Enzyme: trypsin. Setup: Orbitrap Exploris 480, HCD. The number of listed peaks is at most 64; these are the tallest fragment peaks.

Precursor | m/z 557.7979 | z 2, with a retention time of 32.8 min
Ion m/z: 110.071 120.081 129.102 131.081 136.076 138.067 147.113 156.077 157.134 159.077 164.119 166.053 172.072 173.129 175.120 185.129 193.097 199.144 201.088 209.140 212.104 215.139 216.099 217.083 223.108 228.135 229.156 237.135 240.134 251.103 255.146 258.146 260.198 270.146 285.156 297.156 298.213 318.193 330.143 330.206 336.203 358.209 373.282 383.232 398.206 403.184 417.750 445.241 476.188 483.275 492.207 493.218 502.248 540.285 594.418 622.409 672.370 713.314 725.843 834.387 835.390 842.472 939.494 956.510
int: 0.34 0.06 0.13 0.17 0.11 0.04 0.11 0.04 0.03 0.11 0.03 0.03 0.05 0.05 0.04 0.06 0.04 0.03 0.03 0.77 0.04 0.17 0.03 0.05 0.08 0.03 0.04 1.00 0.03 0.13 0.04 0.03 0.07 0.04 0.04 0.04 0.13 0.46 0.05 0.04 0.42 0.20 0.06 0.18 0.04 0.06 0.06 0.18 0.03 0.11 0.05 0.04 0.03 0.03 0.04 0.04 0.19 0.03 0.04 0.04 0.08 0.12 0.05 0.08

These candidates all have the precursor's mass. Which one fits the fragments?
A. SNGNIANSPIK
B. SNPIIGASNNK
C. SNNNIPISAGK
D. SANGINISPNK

D (SANGINISPNK). Series b and y, matched ions: 2 for A, 1 for B, 1 for C and 8 for D.

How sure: 99%
Labelled peaks: {"147.113": "y1", "358.209": "y3", "445.241": "y4", "672.370": "y6", "842.472": "y8", "956.510": "y9", "159.077": "b2", "330.143": "b4", "129.102": "y1-H2O", "939.494": "y9-NH3", "131.081": "a2"}